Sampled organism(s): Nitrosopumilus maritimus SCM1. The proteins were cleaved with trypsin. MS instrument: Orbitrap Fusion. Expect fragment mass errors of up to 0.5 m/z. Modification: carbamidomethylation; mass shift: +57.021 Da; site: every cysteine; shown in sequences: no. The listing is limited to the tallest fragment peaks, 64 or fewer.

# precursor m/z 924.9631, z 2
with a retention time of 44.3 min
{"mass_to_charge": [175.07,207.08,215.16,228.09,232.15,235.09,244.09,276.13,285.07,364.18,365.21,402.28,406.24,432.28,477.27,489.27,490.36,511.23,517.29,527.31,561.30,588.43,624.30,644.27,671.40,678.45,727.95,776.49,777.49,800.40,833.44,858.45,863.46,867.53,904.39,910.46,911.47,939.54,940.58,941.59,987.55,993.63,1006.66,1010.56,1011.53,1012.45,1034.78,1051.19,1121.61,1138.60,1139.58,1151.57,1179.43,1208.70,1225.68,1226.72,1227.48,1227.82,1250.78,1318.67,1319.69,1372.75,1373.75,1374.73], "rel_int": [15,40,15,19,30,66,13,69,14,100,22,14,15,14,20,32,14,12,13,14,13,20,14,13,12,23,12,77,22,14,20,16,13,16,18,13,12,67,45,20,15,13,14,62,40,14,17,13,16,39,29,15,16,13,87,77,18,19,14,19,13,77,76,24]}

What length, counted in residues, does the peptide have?
Residues: 17.

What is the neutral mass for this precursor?
The neutral mass is 1847.912 Da, from (m/z − 1.00728) × 2.

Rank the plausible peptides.
AYEIFSQAYSTVSGLGR
Match confidence: 0.99

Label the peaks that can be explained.
364.18  b3
1225.68  y12
1226.72  y12 13C
776.49  y8
1372.75  y13
1373.75  y13 13C
939.54  y9
235.09  b2
1010.56  y10
940.58  y9 13C
207.08  a2
1011.53  y10 13C
1138.60  y11
489.27  y5
232.15  y2
1139.58  y11 13C
365.21  b3 13C
777.49  y8 13C
588.43  y6
477.27  b4
1121.61  y11-NH3
175.07  y1
215.16  y2-NH3
490.36  y5 13C
402.28  y4
624.30  b5
910.46  b8
671.40  y7-H2O

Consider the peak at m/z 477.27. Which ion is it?
m/z 477.27 corresponds to b4, i.e. the first 4 residues (AYEI), charge 1+.